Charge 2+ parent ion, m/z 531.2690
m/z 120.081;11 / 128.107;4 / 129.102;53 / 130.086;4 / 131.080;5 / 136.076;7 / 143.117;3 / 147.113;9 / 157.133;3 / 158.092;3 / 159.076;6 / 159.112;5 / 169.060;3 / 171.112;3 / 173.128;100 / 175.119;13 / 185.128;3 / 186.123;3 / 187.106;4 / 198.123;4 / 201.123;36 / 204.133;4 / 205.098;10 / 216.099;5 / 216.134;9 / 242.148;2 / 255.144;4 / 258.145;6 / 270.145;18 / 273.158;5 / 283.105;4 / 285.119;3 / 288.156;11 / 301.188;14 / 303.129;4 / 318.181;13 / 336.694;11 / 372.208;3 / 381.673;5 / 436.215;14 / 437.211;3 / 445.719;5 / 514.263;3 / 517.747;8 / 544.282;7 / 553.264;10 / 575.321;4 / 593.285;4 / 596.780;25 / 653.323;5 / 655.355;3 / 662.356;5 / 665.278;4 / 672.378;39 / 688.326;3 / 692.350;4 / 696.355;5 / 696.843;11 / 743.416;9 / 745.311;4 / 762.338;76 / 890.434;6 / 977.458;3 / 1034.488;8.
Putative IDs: {"EGNVTM[Oxidation]IPGK": 0.90}
Elemental formula: C44H76N12O16S | Explained intensity: 19% | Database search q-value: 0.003 | Protein match: Uncharacterized protein AT4g32930 (At4g32930, O82636) | Residues the ladder does not order: E1-V4, T5-I7
Ions assigned: 129.102 (y1-H2O); 130.086 (y1-NH3); 147.113 (y1); 159.076 (a2); 169.060 (b2-H2O); 186.123 (y2-H2O); 187.106 (y2-NH3); 204.133 (y2); 283.105 (b3-H2O); 301.188 (y3); 372.208 (y7-H2O²⁺); 544.282 (y5-NH3); 662.356 (y6); 743.416 (y7-H2O)
Probable co-eluting peptide: SLSLSAGSKPNDSSSR [z=3] - 175.119 (y1); 201.123 (b2); 288.156 (b3); 436.215 (y4); 762.338 (y7); 890.434 (y8); 977.458 (y9); 1034.488 (y10)

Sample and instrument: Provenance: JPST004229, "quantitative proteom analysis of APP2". Sample from Arabidopsis thaliana. enzyme=trypsin. Instrument used: Orbitrap Exploris 480. Fragmentation used: HCD.